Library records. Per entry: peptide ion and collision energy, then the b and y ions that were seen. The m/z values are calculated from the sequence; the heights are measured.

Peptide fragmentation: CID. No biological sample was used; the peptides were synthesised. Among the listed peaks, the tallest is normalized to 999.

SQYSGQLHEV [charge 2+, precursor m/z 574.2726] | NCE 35
- 216.098 / 410 <b2+>
- 379.161 / 190 <b3+>
- 384.188 / 110 <y3+>
- 385.196 / 20 <y7++>
- 466.193 / 130 <b4+>
- 497.272 / 110 <y4+>
- 515.733 / 130 <b9++>
- 523.215 / 20 <b5+>
- 530.757 / 20 <y9++>
- 625.330 / 40 <y5+>
- 651.273 / 50 <b6+>
- 682.352 / 210 <y6+>
- 764.357 / 60 <b7+>
- 769.384 / 500 <y7+>
- 901.416 / 40 <b8+>
- 932.447 / 999 <y8+>

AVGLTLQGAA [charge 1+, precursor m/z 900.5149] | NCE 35
- 346.172 / 50 <y4+>
- 442.266 / 40 <b5+>
- 459.256 / 70 <y5+>
- 555.350 / 140 <b6+>
- 560.304 / 70 <y6+>
- 673.388 / 30 <y7+>
- 683.409 / 549 <b7+>
- 730.409 / 180 <y8+>
- 740.430 / 170 <b8+>
- 811.467 / 999 <b9+>
- 829.478 / 130 <y9+>

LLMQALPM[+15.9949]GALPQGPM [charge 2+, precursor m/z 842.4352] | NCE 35
- 247.111 / 10 <y2+>
- 304.133 / 20 <y3+>
- 486.274 / 20 <b4+>
- 529.244 / 470 <y5+>
- 557.312 / 70 <b5+>
- 642.328 / 210 <y6+>
- 670.396 / 549 <b6+>
- 713.365 / 10 <y7+>
- 767.448 / 20 <b7+>
- 770.387 / 40 <y8+>
- 914.484 / 30 <b8+>
- 1014.475 / 999 <y10+>
- 1042.542 / 170 <b10+>
- 1127.559 / 60 <y11+>
- 1155.626 / 490 <b11+>
- 1198.596 / 20 <y12+>
- 1326.654 / 20 <y13+>
- 1380.738 / 30 <b13+>
- 1437.759 / 30 <b14+>

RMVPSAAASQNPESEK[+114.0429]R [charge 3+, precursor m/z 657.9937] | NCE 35
- 242.639 / 30 <b4++>
- 288.149 / 10 <b2+>
- 321.673 / 30 <b6++>
- 357.192 / 180 <b7++>
- 387.217 / 230 <b3+>
- 392.710 / 190 <b8++>
- 417.257 / 240 <y2+>
- 430.217 / 639 <y6++>
- 436.226 / 100 <b9++>
- 487.239 / 210 <y7++>
- 500.256 / 80 <b10++>
- 546.299 / 90 <y3+>
- 551.268 / 30 <y8++>
- 557.277 / 370 <b11++>
- 571.302 / 40 <b5+>
- 594.784 / 210 <y9++>
- 605.803 / 30 <b12++>
- 630.302 / 60 <y10++>
- 633.331 / 250 <y4+>
- 642.339 / 260 <b6+>
- 670.325 / 40 <b13++>
- 713.376 / 390 <b7+>
- 744.856 / 20 <y13++>
- 762.374 / 80 <y5+>
- 778.362 / 40 <b15++>
- 784.413 / 490 <b8+>
- 793.382 / 50 <y14++>
- 842.916 / 30 <y15++>
- 859.427 / 999 <y6+>
- 871.445 / 150 <b9+>
- 899.431 / 90 <b16++>
- 973.470 / 320 <y7+>
- 999.504 / 230 <b10+>
- 1101.528 / 40 <y8+>
- 1113.547 / 250 <b11+>
- 1188.560 / 50 <y9+>

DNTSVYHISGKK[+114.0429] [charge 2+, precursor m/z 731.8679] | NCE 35
- 230.077 / 40 <b2+>
- 261.156 / 300 <y1+>
- 331.125 / 110 <b3+>
- 389.251 / 190 <y2+>
- 392.227 / 40 <y6++>
- 409.177 / 80 <b7++>
- 418.157 / 160 <b4+>
- 446.272 / 250 <y3+>
- 465.719 / 20 <b8++>
- 473.759 / 70 <y7++>
- 509.235 / 20 <b9++>
- 517.225 / 90 <b5+>
- 523.293 / 70 <y8++>
- 533.304 / 719 <y4+>
- 537.746 / 60 <b10++>
- 566.809 / 280 <y9++>
- 617.333 / 420 <y10++>
- 646.388 / 639 <y5+>
- 674.354 / 999 <y11++>
- 680.289 / 190 <b6+>
- 783.447 / 569 <y6+>
- 817.348 / 310 <b7+>
- 930.432 / 470 <b8+>
- 946.510 / 879 <y7+>
- 1017.464 / 579 <b9+>
- 1045.579 / 260 <y8+>
- 1074.485 / 90 <b10+>
- 1132.611 / 150 <y9+>
- 1202.580 / 240 <b11+>
- 1233.659 / 30 <y10+>

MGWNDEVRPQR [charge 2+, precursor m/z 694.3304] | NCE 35
- 303.178 / 30 <y2+>
- 328.204 / 340 <y5++>
- 375.149 / 100 <b3+>
- 392.725 / 999 <y6++>
- 400.230 / 859 <y3+>
- 450.238 / 90 <y7++>
- 489.191 / 70 <b4+>
- 494.719 / 20 <b8++>
- 507.260 / 90 <y8++>
- 543.245 / 10 <b9++>
- 556.331 / 90 <y4+>
- 600.299 / 340 <y9++>
- 604.218 / 320 <b5+>
- 607.275 / 40 <b10++>
- 628.810 / 210 <y10++>
- 655.400 / 579 <y5+>
- 733.261 / 70 <b6+>
- 784.442 / 400 <y6+>
- 832.329 / 40 <b7+>
- 899.469 / 40 <y7+>
- 988.431 / 609 <b8+>
- 1013.512 / 30 <y8+>
- 1085.483 / 10 <b9+>
- 1199.592 / 10 <y9+>
- 1213.542 / 330 <b10+>

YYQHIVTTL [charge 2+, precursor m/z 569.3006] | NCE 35
- 233.150 / 260 <y2+>
- 327.134 / 30 <b2+>
- 334.197 / 320 <y3+>
- 402.706 / 10 <b6++>
- 433.266 / 60 <y4+>
- 453.229 / 40 <b7++>
- 455.193 / 30 <b3+>
- 487.769 / 20 <y8++>
- 503.753 / 579 <b8++>
- 546.350 / 200 <y5+>
- 592.251 / 40 <b4+>
- 683.409 / 30 <y6+>
- 705.336 / 140 <b5+>
- 804.404 / 999 <b6+>
- 811.467 / 90 <y7+>
- 905.452 / 420 <b7+>
- 1006.499 / 140 <b8+>

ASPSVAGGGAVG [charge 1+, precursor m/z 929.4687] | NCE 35
- 417.209 / 20 <y6+>
- 488.246 / 50 <y7+>
- 513.267 / 20 <b6+>
- 587.315 / 10 <y8+>
- 627.310 / 20 <b8+>
- 684.331 / 60 <b9+>
- 755.368 / 320 <b10+>
- 771.400 / 310 <y10+>
- 854.437 / 999 <b11+>

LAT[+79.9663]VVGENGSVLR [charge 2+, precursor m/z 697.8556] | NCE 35
- 288.203 / 90 <y2+>
- 323.188 / 10 <y6++>
- 366.142 / 70 <b3+>
- 387.271 / 80 <y3+>
- 416.220 / 20 <y8++>
- 465.211 / 90 <b4+>
- 474.303 / 80 <y4+>
- 515.288 / 20 <y10++>
- 531.325 / 170 <y5+>
- 564.279 / 160 <b5+>
- 605.795 / 90 <y11++>
- 621.301 / 90 <b6+>
- 641.314 / 90 <y12++>
- 645.368 / 260 <y6+>
- 750.343 / 20 <b7+>
- 774.410 / 110 <y7+>
- 831.432 / 999 <y8+>
- 864.386 / 30 <b8+>
- 921.408 / 20 <b9+>
- 930.500 / 629 <y9+>
- 1029.569 / 70 <y10+>
- 1107.508 / 30 <b11+>
- 1210.583 / 10 <y11+>
- 1220.592 / 30 <b12+>

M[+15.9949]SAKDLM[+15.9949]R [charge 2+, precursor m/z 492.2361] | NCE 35
- 175.119 / 250 <y1+>
- 235.075 / 375 <b2+>
- 306.112 / 250 <b3+>
- 375.202 / 250 <y6++>
- 418.718 / 500 <y7++>
- 435.238 / 999 <y3+>
- 549.234 / 749 <b5+>
- 550.265 / 749 <y4+>
- 678.360 / 624 <y5+>
- 749.397 / 375 <y6+>
- 809.353 / 375 <b7+>
- 836.429 / 250 <y7+>

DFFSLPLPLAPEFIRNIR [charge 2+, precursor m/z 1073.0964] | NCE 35
- 663.388 / 50 <y11++>
- 768.456 / 80 <y13++>
- 818.500 / 40 <y6+>
- 824.998 / 30 <y14++>
- 868.515 / 20 <y15++>
- 942.049 / 40 <y16++>
- 1015.583 / 999 <y17++>
- 1044.595 / 40 <y8+>
- 1115.632 / 10 <y9+>
- 1325.769 / 40 <y11+>
- 1535.906 / 50 <y13+>
- 1971.074 / 20 <b17+>

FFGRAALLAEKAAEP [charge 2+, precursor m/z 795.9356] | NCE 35
- 382.216 / 20 <b7++>
- 414.727 / 10 <y8++>
- 471.269 / 40 <y9++>
- 506.787 / 10 <y10++>
- 508.267 / 40 <b4+>
- 515.282 / 30 <y5+>
- 538.798 / 30 <b10++>
- 542.306 / 10 <y11++>
- 579.304 / 30 <b5+>
- 602.846 / 20 <b11++>
- 620.356 / 20 <y12++>
- 638.364 / 140 <b12++>
- 644.325 / 30 <y6+>
- 648.867 / 130 <y13++>
- 650.341 / 80 <b6+>
- 673.883 / 170 <b13++>
- 715.362 / 120 <y7+>
- 722.401 / 40 <y14++>
- 738.404 / 999 <b14++>
- 763.425 / 350 <b7+>
- 876.509 / 440 <b8+>
- 941.530 / 10 <y9+>
- 947.546 / 210 <b9+>
- 1076.589 / 290 <b10+>
- 1204.684 / 60 <b11+>
- 1275.721 / 10 <b12+>
- 1346.758 / 10 <b13+>
- 1475.801 / 20 <b14+>